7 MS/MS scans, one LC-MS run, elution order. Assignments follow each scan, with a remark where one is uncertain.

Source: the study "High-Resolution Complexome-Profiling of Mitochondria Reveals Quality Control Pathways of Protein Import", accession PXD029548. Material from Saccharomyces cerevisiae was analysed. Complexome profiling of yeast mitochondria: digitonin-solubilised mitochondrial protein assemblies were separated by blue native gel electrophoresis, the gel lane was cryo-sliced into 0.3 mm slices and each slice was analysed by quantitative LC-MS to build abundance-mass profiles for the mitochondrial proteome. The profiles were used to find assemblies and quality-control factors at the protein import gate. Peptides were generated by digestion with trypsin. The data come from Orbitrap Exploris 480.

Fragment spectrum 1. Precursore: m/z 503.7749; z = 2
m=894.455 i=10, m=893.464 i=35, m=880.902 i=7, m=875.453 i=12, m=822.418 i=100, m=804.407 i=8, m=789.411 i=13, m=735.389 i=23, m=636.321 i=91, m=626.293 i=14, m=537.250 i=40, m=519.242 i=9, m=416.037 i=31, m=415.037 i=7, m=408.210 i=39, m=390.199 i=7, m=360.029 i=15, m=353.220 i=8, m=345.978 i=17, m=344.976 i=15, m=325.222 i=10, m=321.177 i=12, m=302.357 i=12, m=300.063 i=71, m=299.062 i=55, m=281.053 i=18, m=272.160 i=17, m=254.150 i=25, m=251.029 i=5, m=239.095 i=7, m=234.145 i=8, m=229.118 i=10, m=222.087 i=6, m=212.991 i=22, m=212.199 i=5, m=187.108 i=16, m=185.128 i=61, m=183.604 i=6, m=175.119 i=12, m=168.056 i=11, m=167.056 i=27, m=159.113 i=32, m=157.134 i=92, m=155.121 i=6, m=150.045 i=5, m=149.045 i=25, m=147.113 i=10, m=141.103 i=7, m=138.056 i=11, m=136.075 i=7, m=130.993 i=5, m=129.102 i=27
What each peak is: none made
Proposed sequence: no peptide assigned

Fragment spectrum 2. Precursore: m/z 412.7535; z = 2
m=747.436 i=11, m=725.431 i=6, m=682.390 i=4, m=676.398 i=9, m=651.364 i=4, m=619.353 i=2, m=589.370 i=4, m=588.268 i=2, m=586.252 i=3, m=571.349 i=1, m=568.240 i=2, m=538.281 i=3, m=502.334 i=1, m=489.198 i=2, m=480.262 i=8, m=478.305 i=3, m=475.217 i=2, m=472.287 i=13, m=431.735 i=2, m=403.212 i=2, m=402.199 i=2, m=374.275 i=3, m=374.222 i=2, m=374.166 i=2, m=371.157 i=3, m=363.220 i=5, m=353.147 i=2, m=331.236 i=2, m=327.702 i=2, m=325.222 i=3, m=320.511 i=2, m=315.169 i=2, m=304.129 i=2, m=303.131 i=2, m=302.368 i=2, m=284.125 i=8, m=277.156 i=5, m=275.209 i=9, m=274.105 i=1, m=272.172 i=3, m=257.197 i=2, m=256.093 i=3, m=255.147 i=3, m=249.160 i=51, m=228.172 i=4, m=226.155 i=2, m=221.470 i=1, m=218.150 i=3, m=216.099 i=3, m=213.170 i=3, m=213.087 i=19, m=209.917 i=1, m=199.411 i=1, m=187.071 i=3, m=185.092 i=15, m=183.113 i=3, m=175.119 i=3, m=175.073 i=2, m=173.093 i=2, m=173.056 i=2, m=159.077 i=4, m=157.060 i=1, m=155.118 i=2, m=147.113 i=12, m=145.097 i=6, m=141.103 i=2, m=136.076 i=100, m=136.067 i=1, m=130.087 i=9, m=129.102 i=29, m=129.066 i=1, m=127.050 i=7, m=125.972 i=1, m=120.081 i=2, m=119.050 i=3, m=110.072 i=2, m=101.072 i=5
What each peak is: none made
Proposed sequence: no peptide assigned

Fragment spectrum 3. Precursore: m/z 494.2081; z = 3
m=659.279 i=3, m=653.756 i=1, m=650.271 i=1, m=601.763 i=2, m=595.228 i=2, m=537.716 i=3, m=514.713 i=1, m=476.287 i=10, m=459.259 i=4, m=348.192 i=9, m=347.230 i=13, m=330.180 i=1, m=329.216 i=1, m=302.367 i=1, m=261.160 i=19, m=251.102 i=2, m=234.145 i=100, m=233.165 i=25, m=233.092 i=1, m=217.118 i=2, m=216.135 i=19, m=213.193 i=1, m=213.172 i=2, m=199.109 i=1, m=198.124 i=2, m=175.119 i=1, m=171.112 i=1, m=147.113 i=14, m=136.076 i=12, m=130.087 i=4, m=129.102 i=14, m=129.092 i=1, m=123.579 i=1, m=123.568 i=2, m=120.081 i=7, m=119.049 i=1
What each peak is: none made
Proposed sequence: no peptide assigned

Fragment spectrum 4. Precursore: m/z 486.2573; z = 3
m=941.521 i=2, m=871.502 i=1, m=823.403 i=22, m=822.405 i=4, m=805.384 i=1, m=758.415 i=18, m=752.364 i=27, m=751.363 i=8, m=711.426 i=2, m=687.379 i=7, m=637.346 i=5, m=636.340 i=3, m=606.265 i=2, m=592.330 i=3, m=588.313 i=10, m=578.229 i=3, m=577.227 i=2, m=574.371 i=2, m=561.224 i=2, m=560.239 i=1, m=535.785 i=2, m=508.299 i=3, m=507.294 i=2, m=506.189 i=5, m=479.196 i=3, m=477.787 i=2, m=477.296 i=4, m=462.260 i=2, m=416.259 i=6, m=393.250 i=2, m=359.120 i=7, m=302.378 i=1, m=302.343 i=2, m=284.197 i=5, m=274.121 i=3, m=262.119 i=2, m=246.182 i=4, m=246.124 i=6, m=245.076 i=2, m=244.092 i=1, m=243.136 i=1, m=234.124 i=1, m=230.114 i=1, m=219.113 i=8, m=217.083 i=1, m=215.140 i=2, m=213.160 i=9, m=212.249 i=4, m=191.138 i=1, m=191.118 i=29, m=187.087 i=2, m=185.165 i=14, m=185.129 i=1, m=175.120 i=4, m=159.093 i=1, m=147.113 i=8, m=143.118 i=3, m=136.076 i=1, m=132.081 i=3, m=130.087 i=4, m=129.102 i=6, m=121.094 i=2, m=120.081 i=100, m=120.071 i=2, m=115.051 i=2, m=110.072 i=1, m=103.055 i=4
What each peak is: 110.072 is imm H, 159.093 is imm W, 175.120 is y1, 246.124 is a2, 274.121 is b2, 462.260 is y8-H2O++, 535.785 is y9++, 574.371 is y5, 592.330 is y10++, 711.426 is y6, 941.521 is y8
Proposed sequence: SWLEETHSAIKR
P(correct): 80%

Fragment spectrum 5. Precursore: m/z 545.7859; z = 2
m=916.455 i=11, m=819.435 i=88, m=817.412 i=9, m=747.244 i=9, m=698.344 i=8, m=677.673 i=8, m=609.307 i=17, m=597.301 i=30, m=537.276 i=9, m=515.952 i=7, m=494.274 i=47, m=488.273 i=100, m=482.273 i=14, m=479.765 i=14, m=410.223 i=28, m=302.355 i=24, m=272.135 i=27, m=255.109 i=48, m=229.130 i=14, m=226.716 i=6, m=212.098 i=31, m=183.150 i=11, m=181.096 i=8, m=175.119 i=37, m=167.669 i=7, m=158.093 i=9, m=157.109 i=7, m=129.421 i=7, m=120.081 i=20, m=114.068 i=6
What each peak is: none made
Proposed sequence: no reliable match

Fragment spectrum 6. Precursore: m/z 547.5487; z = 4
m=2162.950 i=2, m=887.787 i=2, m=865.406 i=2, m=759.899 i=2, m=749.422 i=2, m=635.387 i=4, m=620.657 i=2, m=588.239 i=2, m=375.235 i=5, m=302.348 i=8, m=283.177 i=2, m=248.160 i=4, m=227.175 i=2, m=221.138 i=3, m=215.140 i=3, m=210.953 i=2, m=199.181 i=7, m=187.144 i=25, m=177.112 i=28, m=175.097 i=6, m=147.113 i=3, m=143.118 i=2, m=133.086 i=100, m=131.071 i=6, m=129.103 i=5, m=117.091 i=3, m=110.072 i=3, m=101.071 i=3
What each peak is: none made
Proposed sequence: not identified

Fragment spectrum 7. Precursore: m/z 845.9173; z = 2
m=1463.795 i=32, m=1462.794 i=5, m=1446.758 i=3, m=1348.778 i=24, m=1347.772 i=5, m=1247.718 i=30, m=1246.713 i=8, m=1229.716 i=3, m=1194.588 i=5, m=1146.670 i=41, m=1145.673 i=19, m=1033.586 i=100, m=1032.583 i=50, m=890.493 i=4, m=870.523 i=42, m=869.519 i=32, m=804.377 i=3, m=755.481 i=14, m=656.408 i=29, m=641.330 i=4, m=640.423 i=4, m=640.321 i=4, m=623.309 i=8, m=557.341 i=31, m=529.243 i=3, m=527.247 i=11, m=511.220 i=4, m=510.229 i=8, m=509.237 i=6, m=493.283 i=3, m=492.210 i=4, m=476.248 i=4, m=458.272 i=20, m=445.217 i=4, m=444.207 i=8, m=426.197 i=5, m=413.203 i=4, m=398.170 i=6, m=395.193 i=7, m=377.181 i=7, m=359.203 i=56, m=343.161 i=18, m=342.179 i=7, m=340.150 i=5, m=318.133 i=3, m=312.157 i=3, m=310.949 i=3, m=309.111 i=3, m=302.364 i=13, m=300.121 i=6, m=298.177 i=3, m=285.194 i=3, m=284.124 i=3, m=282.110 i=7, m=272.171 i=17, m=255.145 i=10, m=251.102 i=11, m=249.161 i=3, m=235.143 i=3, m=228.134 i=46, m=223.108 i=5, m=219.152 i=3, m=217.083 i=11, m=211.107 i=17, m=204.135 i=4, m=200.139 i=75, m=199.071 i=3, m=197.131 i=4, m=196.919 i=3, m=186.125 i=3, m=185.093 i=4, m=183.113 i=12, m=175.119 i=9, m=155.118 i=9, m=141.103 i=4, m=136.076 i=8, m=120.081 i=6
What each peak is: none made
Proposed sequence: no confident match
A peptide near this m/z would explain some peaks: NLDTTLYNVVVVSPR, charge 2, m/z 845.46; its peaks: 175.119 is y1, 228.134 is b2, 272.171 is y2, 343.161 is b3, 359.203 is y3, 444.207 is b4, 458.272 is y4, 557.341 is y5, 656.408 is y6, 755.481 is y7, 869.519 is y8, 1032.583 is y9, 1145.673 is y10, 1246.713 is y11, 1347.772 is y12, 1462.794 is y13